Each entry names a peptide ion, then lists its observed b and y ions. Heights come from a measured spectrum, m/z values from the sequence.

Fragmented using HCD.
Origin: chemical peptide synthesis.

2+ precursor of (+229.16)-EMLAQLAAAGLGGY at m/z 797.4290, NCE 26
182.081	27	y1
296.124	55	y3
409.208	27	y4
466.230	64	y5
537.267	50	y6
608.304	36	y7
674.374	27	b4
679.341	18	y8
802.433	86	b5
915.517	55	b6
986.554	100	b7
1057.591	100	b8
1128.628	68	b9
1185.650	45	b10

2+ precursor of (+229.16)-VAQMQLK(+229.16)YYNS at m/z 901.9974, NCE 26
329.239	50	b1
400.276	21	b2
528.334	22	b3
629.391	60	b7^2+
659.375	17	b4
710.923	66	b8^2+
787.433	22	b5
792.455	82	b9^2+
849.476	100	b10^2+
900.517	17	b6
903.477	23	y5
1016.561	14	y6
1144.620	8	y7
1403.719	16	y9
1474.756	15	y10

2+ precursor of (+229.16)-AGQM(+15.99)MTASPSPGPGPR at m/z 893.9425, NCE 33
301.207	100	b1
358.229	50	b2
426.246	25	y4
486.287	75	b3
580.320	50	y6
764.405	75	y8
851.437	50	y9
922.474	50	y10
1023.522	50	y11

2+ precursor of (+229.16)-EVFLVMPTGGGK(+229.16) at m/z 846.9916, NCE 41
359.213	80	b1
373.224	2	y6^2+
376.276	14	y1
433.297	9	y2
458.281	66	b2
490.319	12	y3
547.340	21	y4
605.350	100	b3
648.388	12	y5
718.434	75	b4
745.441	72	y6
817.502	36	b5
876.481	25	y7
948.543	7	b6
975.549	11	y8
1088.634	4	y9
1235.702	3	y10

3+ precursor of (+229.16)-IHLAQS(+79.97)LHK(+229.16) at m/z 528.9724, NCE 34
240.660	13	b2^2+
257.171	70	y2^2+
297.202	31	b3^2+
313.713	21	y3^2+
332.721	24	b4^2+
343.254	30	b1
376.276	93	y1
396.750	14	b5^2+
480.313	68	b2
513.335	100	y2
593.397	31	b3
626.419	22	y3
664.434	41	b4

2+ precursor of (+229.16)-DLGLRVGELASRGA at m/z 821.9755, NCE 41
303.178	16	y3
345.197	100	b1
458.281	21	b2
461.247	3	y5
508.286	4	y10^2+
515.303	60	b3
574.331	9	y6
593.339	4	y12^2+
628.387	55	b4
649.881	47	y13^2+
670.890	6	b11^2+
760.395	11	y8
784.488	14	b5
859.463	8	y9
1015.564	4	y10
1185.670	4	y12
1298.754	5	y13

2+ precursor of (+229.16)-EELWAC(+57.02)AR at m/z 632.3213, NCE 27
175.119	100	y1
246.156	25	y2
359.213	79	b1
406.187	17	y3
477.224	25	y4
488.255	96	b2
601.339	79	b3
663.303	45	y5
776.387	60	y6
787.419	58	b4
858.456	62	b5
905.430	45	y7
1018.487	38	b6
1089.524	33	b7

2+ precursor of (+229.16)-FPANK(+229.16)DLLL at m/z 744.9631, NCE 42
245.186	3	y2
377.239	97	b1
473.297	4	y4
474.291	6	b2
508.818	3	b5^2+
545.328	11	b3
566.332	100	b6^2+
622.874	15	b7^2+
659.371	10	b4
679.416	8	b8^2+
830.555	7	y5
944.598	8	y6
1015.635	7	y7
1016.629	2	b5
1112.688	34	y8

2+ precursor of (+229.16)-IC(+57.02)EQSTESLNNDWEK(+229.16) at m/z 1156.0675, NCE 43
343.254	81	b1
376.276	100	y1
503.285	54	b2
505.318	41	y2
632.328	58	b3
691.398	61	y3
760.386	44	b4
806.425	14	y4
847.418	25	b5
920.468	15	y5
948.466	12	b6
1034.510	10	y6
1077.508	20	b7
1164.540	12	b8

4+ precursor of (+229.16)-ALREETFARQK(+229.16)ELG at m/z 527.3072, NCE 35
189.123	10	y2
285.700	29	b3^2+
301.207	22	b1
350.221	11	b4^2+
414.291	29	b2
414.742	30	b5^2+
435.249	23	b9^3+
465.266	16	b6^2+
515.814	23	y7^2+
538.801	29	b7^2+
574.319	26	b8^2+
589.348	48	y8^2+
639.872	100	y9^2+
652.370	30	b9^2+
704.393	34	y10^2+
768.915	30	y11^2+
803.482	13	y5